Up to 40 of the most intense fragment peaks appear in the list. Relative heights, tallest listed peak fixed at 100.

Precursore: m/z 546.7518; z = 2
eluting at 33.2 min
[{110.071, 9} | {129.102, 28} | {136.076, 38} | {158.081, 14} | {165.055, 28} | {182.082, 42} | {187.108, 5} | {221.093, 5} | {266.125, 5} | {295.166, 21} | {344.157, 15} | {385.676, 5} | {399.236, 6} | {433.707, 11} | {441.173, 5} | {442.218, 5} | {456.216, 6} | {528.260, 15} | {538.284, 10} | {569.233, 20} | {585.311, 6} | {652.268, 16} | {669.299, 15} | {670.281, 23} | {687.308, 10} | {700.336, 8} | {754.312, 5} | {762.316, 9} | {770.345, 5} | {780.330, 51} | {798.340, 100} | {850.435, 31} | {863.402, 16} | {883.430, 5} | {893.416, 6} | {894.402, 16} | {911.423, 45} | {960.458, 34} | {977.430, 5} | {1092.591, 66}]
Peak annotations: {"y1": 182.08, "y2": 295.17, "b4": 441.17, "b4²⁺": 221.09, "b5": 569.23, "b6": 670.28, "b7": 798.34, "b8": 911.42, "b8²⁺": 456.22, "b6-H2O": 652.27, "b7-H2O": 780.33, "b8-H2O": 893.42, "b8-NH3": 894.40, "a7": 770.35, "a8": 883.43, "internal HQ": 266.13, "immonium H": 110.07, "immonium Y": 136.08}
Best match: SSEHQTQLY (firm)
PTMs: none
Theoretical neutral mass: 1091.4884 Da
Precursor error: +0.6 ppm
Intensity explained: 55%
Source protein: Carbohydrate sulfotransferase 11 (CHST11, Q9NPF2)
Location: 323-331
Neutral mass: 1091.489 Da
Residues whose order the peaks leave open: S1-H4

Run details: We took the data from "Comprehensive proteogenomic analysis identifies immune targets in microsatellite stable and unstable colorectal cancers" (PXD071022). The origin of the sample is Homo sapiens. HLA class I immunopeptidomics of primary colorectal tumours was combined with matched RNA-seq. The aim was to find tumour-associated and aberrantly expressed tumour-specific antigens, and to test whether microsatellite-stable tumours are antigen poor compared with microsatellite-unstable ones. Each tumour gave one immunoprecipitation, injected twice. The sample: material: primary tumor tissue (colon); clinical group: colorectal adenocarcinoma; extract: HLA class I peptides (W6/32 immunoprecipitation). The samples were not digested with a protease. Instrument for these spectra: Orbitrap Ascend.